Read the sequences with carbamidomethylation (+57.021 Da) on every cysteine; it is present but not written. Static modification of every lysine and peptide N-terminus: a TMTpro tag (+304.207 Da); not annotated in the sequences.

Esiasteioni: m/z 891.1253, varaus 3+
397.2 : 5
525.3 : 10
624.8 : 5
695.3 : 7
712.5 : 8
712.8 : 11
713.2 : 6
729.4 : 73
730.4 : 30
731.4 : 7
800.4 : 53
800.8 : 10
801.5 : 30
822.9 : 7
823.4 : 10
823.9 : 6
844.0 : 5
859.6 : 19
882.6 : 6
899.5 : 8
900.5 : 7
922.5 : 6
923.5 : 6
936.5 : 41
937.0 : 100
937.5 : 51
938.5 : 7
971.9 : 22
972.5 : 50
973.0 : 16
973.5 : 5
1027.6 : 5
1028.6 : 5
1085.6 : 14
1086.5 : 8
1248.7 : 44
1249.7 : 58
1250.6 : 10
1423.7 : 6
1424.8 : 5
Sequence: FINNEYYPADLQVAPTQDLR (90%)
Modified residues: only the fixed ones; Monoisotopic mass: 2670.3614 Da; Matched intensity: 48%; Bonds covered: 7 of 19; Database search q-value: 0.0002; Neutral mass: 2670.354 Da
Fragment ions: 729.4 = y6, 800.4 = y7, 972.5 = b14 2+, 1248.7 = b7, 936.5 = b13 2+, 730.4 = y6 13C, 1085.6 = b6, 712.8 = y13 2+, 899.5 = y8, 1086.5 = b6 13C, 822.9 = b11 2+, 1423.7 = y13, 882.6 = y8-NH3, 922.5 = b5, 624.8 = b7 2+, 1027.6 = y9, 1424.8 = y13 13C

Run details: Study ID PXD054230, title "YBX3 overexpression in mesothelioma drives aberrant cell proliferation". The sample originates from Homo sapiens. The sample: material: cultured cells; mixed conditions: mesothelioma patient-derived cell lines 7T, 8T, 13T and healthy primary control cells. Proteolysis: trypsin. The peptide ions were fragmented by CID; the mass spectrometer was Orbitrap Fusion Lumos. Fragments were measured at unit resolution, so match them within 0.5 m/z.